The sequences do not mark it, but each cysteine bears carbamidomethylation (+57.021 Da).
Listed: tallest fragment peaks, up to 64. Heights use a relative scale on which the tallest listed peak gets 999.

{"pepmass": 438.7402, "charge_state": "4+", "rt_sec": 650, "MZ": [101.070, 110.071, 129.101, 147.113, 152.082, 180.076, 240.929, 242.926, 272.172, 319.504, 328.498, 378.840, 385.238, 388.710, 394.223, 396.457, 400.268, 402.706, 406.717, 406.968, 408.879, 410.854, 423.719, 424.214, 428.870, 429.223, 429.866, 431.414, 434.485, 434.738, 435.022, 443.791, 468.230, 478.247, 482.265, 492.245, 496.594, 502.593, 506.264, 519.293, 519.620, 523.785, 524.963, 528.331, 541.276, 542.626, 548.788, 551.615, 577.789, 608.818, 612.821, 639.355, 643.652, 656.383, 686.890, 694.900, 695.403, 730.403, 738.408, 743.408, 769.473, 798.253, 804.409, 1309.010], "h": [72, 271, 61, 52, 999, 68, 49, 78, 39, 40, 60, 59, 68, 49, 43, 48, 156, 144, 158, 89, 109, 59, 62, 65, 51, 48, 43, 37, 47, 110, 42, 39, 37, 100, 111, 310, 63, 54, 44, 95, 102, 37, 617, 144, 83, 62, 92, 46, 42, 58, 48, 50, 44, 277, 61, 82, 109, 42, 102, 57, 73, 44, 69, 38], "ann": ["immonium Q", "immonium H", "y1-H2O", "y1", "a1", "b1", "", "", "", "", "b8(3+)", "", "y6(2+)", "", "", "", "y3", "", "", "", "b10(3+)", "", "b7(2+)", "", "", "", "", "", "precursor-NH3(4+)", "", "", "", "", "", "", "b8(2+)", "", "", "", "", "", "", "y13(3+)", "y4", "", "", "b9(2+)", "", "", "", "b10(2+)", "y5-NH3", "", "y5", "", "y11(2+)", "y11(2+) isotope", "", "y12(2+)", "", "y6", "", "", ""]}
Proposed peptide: (+42.01)-HPSPRTQHIQQPRK [99%]
Elemental formula: C75H122N28O21; Intensity explained: 60%; Backbone bonds with an ion: 9 of 13; Source protein: Death-associated protein 1 (DAP, P51397); Location: 89-102; Protein's organism: Homo sapiens; Observed mass: 1750.932 Da

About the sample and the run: The sample originates from Homo sapiens. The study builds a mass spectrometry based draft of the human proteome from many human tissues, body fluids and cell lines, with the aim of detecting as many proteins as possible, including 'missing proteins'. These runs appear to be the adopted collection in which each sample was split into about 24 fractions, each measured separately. Enzymatic digestion was performed using trypsin. Fragmentation mode: HCD.